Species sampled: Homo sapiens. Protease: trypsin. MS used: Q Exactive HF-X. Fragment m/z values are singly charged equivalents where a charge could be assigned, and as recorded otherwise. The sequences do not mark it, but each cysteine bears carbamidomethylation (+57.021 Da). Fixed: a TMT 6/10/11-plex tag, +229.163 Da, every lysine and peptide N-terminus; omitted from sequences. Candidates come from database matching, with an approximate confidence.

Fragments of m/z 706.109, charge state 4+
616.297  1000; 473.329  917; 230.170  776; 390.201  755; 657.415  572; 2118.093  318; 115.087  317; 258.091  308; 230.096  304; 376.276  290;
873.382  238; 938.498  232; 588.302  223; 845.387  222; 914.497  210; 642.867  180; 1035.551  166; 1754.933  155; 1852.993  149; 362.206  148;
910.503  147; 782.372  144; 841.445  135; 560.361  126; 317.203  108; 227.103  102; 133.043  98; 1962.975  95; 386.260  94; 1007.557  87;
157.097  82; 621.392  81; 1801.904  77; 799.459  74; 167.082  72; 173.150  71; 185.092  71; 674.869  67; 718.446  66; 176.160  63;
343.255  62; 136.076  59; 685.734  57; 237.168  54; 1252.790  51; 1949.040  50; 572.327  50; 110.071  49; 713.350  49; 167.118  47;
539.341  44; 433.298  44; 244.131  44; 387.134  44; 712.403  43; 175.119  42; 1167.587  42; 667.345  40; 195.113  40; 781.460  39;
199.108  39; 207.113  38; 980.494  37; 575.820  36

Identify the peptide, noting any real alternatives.
CPEPCPPPKCPEPCPSPK (prob. 0.99)

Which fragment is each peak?
- 133.043: immonium C(cam)
- 157.097: int(PS-28)
- 167.082: int(PS-18)
- 167.118: int(PP-28)
- 185.092: int(PS)
- 195.113: int(PP)
- 199.108: int(PE-28)
- 227.103: int(PE)
- 230.096: int(PC-28)
- 230.170: whole tag
- 237.168: y2(2+)
- 258.091: int(PC)
- 362.206: a1
- 376.276: y1
- 387.134: int(EPC)
- 390.201: b1
- 473.329: y2
- 560.361: y3
- 588.302: a3
- 616.297: b3
- 657.415: y4
- 712.403: int(PPKC)
- 713.350: b4
- 841.445: int(PKCPE)
- 845.387: a5
- 873.382: b5
- 914.497: y6
- 938.498: int(PPKCPE)
- 1754.933: y11
- 1949.040: y13